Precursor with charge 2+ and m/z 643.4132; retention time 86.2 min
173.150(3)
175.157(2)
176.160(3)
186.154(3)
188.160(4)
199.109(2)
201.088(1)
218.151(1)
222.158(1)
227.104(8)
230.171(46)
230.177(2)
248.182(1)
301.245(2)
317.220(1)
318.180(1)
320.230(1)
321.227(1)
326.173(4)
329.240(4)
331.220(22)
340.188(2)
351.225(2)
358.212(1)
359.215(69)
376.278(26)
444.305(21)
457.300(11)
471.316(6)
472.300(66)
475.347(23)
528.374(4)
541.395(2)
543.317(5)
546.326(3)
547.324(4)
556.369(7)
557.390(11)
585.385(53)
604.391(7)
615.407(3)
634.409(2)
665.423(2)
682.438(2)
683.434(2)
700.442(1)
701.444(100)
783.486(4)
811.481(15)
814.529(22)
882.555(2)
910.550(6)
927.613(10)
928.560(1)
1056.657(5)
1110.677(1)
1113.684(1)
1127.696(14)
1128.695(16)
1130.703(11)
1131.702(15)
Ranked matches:
  (tmt)-EILPEVK(tmt) [99%]
Molecular formula: C54[13C]8H106N10[15N]2O16
Calculated monoisotopic mass: 1284.8059 Da
Error: +4.6 ppm
Backbone bonds with an ion: 6 of 6
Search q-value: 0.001
Protein match: Probable nitronate monooxygenase (Dhaf_3815, B8FRS1)
Protein positions: 156-162
Taxon: Desulfitobacterium hafniense
Measured neutral mass: 1284.812 Da
Order not shown by the fragments: none
Marked peaks:
199.109: int PE-CO
227.104: int PE
230.171: cleaved tag
326.173: int PEV
331.220: a1
340.188: int LPE
351.225: y4++
359.215: b1
376.278: y1
444.305: a2
472.300: b2
475.347: y2
557.390: a3
585.385: b3
604.391: y3
634.409: p-H2O++
682.438: b4
683.434: y4-H2O
701.444: y4
783.486: a5
811.481: b5
814.529: y5
882.555: a6
910.550: b6
927.613: y6

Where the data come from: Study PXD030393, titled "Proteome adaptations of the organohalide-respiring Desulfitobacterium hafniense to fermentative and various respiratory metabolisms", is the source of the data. The sample was sourced from Desulfitobacterium hafniense DCB-2. Sample conditions: strain: DCB-2; material: cells; extract: OFF-Gel peptide fraction; fraction: 02. Proteins were proteolysed with trypsin. Measured on Orbitrap Fusion Lumos (HCD).